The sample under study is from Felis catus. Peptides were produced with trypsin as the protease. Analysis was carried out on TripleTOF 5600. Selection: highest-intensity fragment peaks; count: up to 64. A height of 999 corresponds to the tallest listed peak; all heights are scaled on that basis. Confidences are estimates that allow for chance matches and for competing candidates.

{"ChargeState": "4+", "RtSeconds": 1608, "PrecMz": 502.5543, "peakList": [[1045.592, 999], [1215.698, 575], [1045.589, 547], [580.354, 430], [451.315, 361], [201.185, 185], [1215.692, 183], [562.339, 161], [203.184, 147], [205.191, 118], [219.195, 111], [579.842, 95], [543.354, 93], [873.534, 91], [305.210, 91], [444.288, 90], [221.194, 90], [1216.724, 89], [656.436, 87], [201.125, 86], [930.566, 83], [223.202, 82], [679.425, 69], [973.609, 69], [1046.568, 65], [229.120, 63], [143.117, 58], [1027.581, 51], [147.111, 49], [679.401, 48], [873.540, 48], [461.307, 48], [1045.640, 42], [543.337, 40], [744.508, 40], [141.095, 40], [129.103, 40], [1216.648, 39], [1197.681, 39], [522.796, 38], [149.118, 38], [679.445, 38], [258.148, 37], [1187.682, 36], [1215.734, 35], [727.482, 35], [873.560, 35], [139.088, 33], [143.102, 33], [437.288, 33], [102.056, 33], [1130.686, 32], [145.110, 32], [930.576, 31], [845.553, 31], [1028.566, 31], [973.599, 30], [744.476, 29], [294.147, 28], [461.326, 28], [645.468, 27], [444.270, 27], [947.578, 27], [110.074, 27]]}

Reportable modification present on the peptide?
Yes, specifically an iTRAQ 8-plex tag on the N-terminus and an iTRAQ 8-plex tag on K13.

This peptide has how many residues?
The peptide is 13 residues long.

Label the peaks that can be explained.
451.315 -> y1+, 580.354 -> y2+, 679.425 -> y3+, 461.307 -> b1+, 744.508 -> b4+, 873.540 -> b5+, 930.566 -> b6+, 1045.592 -> b7+, 579.842 -> b8++, 1215.698 -> b9+, 543.354 -> b2-NH3+, 656.436 -> b3-NH3+, 727.482 -> b4-NH3+, 1027.581 -> b7-H2O+, 1028.566 -> b7-NH3+, 1197.681 -> b9-H2O+, 645.468 -> a3+, 845.553 -> a5+, 305.210 -> intact tag

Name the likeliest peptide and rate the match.
1. (+304.21)-RVLAEGDLGIVEK(+304.21): 99%

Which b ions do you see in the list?
b1, b4, b5, b6, b7, b8 and b9.

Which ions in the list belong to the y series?
y1, y2 and y3.

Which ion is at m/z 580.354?
m/z 580.354, ion y2+, the last 2 residues (EK), charge 1+.